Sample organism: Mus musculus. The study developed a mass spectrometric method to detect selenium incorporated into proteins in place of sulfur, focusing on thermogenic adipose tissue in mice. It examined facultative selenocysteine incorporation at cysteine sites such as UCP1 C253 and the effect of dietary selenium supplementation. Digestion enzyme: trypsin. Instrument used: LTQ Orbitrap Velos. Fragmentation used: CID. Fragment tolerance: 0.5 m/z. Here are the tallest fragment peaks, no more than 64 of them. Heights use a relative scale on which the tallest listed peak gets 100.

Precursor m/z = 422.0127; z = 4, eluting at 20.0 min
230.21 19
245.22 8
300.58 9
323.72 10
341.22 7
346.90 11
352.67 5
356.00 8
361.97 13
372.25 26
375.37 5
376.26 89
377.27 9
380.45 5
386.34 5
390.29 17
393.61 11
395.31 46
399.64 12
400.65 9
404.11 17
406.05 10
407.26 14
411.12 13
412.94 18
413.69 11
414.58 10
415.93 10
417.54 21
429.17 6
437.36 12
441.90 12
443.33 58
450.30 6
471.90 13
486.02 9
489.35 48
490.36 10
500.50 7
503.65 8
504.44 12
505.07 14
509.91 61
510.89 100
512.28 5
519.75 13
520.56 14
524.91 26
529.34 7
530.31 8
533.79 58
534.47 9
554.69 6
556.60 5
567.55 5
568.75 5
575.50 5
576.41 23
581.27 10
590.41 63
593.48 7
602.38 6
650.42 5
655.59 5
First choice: [+229.1629]-RNQDRPSLLK[+229.1629] (98%)
Error: +4.0 ppm; Intensity explained: 22%; Cleavages seen: 8 of 9; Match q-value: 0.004; From protein: Ceramide synthase 2 (Cers2, Q924Z4); Residues: 122-131; Organism: Mus musculus; Order taken from the database: P6-S7
Fragment assignments: 376.26 y1; 489.35 y2; 372.25 b4++; 471.90 y6++; 490.36 y2 isotope; 377.27 y1 isotope; 529.34 y7++; 593.48 y8++; 500.50 b2; 602.38 y3; 450.30 b5++; 655.59 b9++; 386.34 b1; 650.42 y9++